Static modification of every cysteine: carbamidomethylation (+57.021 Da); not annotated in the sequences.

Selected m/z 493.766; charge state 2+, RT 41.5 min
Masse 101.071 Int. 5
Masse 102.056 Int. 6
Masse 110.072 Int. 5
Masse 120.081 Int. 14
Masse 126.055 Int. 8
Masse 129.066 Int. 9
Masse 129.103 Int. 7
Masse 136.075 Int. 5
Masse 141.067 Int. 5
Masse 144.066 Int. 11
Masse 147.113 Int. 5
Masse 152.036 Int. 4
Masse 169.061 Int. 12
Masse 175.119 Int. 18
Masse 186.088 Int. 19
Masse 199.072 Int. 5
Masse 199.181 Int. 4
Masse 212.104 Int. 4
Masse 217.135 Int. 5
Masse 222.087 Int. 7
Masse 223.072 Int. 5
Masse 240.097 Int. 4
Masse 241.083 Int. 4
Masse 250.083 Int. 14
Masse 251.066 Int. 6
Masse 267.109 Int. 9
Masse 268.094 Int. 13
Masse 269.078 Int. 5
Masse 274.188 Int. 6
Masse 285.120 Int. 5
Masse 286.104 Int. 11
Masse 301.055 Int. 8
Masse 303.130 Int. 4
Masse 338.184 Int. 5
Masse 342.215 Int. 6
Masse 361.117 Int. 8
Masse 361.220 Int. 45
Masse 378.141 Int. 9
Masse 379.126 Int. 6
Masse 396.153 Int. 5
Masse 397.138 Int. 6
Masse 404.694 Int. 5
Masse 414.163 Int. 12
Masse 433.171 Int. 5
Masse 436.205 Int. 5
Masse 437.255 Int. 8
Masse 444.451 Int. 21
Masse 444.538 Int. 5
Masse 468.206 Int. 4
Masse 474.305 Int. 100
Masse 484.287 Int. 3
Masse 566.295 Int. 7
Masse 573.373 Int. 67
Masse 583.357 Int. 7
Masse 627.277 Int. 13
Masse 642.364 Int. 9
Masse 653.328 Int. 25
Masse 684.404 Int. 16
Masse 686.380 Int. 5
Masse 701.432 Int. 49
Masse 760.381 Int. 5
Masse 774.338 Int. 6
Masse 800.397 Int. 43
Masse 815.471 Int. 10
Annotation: y1 (175.119), y2 (274.188), y3 (361.220), y4 (474.305), y5 (573.373), y6 (701.432), y7 (815.471), b2 (286.104), b3 (414.163), y6-NH3 (684.404), y6-H2O^2 (342.215), b2-H2O (268.094), b2-NH3 (269.078), b3-H2O (396.153), b3-NH3 (397.138), a1 (144.066), Imm-Q (101.071), Imm-E (102.056)
ID: (ac)-ENQVLSVR
Probability correct: 0.99
Not ruled out: none
PTMs: acetylation on the N-terminus; Molecular formula: C41H71N13O15; Source protein: Bone marrow stromal antigen 2 (BST2, Q10589); Protein positions: 140-147; Order not fixed by the main ion series: none

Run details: The sample under study is from Homo sapiens. The sample was digested using trypsin. Fragmentation type: HCD.